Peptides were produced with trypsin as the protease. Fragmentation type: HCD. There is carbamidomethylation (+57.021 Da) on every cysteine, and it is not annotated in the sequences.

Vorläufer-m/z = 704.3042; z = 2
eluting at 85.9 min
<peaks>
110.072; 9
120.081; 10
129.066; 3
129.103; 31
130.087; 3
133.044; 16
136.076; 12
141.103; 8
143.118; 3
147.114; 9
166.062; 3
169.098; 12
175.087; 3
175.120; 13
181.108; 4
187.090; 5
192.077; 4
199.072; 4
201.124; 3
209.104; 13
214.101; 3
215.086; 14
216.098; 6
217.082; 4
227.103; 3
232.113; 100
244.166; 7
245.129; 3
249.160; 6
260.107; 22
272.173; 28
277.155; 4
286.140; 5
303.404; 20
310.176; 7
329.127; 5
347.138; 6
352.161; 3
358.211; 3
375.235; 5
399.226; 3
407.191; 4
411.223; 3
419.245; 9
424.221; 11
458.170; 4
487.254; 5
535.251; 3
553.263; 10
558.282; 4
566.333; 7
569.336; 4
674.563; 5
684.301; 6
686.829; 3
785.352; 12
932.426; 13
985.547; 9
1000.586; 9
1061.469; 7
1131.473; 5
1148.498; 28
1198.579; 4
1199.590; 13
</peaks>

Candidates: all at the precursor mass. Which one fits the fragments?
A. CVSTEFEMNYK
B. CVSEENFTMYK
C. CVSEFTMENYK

Option C. Totals of matched b and y ions: 8 for A, 7 for B and 11 for C.

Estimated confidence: 99%
Ion assignments:
232.11 → a2
129.10 → y1-H2O
1148.50 → y9
260.11 → b2
133.04 → a1
932.43 → y7
785.35 → y6
136.08 → immonium Y
424.22 → y3
553.26 → y4
120.08 → immonium F
147.11 → y1
1061.47 → y8
310.18 → y2
684.30 → y5
347.14 → b3
329.13 → b3-H2O
1131.47 → y9-NH3
199.07 → SE-H2O internal
407.19 → y3-NH3
217.08 → SE internal
458.17 → b4-H2O
130.09 → y1-NH3
535.25 → y4-H2O